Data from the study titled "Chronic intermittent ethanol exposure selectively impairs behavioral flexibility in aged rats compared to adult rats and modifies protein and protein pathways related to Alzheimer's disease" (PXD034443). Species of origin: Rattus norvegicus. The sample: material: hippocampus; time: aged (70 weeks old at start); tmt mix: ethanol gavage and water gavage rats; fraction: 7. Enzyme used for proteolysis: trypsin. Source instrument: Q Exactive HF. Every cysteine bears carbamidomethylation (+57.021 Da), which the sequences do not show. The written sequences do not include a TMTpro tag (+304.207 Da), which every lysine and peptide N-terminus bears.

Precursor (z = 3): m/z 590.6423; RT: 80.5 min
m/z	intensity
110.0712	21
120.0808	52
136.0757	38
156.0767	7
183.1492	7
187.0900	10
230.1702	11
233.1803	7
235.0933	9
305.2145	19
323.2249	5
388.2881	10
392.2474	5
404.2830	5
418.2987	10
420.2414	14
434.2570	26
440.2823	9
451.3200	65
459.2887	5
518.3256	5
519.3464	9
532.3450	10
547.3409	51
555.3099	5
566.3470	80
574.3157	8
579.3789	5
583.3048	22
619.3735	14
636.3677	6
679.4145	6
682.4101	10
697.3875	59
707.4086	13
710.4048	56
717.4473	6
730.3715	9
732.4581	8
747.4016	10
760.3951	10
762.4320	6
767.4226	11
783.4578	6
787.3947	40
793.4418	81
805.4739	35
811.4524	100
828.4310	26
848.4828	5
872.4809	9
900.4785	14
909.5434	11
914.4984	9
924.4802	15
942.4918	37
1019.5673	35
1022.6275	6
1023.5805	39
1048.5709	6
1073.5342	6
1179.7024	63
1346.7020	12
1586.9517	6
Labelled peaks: {"y1 +K": 451.32, "y2 +D": 566.35, "y3 +M": 697.39, "y4 +M": 828.43, "b1 +E": 434.26, "b2 +L": 547.34, "b3 +Y": 710.40, "b4 +T": 811.45, "b5 +M": 942.49, "b6 +M": 1073.53, "b4-18": 793.44, "b5-18": 924.48, "a2": 519.35, "a3": 682.41, "a4": 783.46, "a5": 914.50, "immonium Y": 136.08, "tag ion": 305.21}
Top candidate: ELYTMMMDK
Estimated confidence: 99%
Runners-up: none in contention
Elemental formula: C65[13C]14H130N12[15N]4O22S3
Theoretical neutral mass: 1768.9059 Da
Precursor error: -0.5 ppm
Bonds covered: 8 of 8
Taxon: Rattus norvegicus